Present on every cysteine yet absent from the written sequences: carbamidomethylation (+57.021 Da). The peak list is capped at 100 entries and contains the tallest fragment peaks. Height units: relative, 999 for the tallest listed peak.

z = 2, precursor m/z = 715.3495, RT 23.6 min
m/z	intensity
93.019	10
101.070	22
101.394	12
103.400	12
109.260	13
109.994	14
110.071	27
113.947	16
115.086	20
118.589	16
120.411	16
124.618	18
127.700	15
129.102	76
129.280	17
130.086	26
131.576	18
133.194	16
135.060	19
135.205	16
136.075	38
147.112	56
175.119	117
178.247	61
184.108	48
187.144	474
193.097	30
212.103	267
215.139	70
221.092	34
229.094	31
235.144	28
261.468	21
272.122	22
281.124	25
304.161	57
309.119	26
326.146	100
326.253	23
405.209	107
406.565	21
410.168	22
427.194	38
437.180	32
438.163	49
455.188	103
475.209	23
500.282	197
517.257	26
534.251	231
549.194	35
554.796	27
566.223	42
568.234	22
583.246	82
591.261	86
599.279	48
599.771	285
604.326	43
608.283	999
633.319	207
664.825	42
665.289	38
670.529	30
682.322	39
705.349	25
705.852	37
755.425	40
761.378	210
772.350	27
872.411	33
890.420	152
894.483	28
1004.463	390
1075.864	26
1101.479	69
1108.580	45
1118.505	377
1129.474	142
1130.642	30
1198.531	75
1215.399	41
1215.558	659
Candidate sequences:
* TLPNNEQVETER [0.99]
Elemental formula: C58H96N18O24; Theoretical neutral mass: 1428.6845 Da; Matched intensity: 73%; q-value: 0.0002; Neutral mass: 1428.684 Da
Marked peaks: Imm-Q 101.070, y1+ 175.119, PN-CO internal 184.108, a2+ 187.144, PN internal 212.103, b2+ 215.139, NN internal 229.094, y2+ 304.161, PNN internal 326.146, y3+ 405.209, PNNE internal 455.188, y4+ 534.251, PNNEQ internal 583.246, y10-H2O++ 599.279, y10-NH3++ 599.771, y10++ 608.283, y5+ 633.319, y11++ 664.825, y6+ 761.378, y7-H2O+ 872.411, y7+ 890.420, y8+ 1004.463, y9-NH3+ 1101.479, y9+ 1118.505, y10-NH3+ 1198.531, y10+ 1215.558

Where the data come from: The sample was taken from Prevotella intermedia ATCC 25611 = DSM 20706. Sample conditions: strain: ATCC 25611. Protease for the digest: trypsin. The fragmentation method was HCD, and the measurements were made on Orbitrap Fusion Lumos.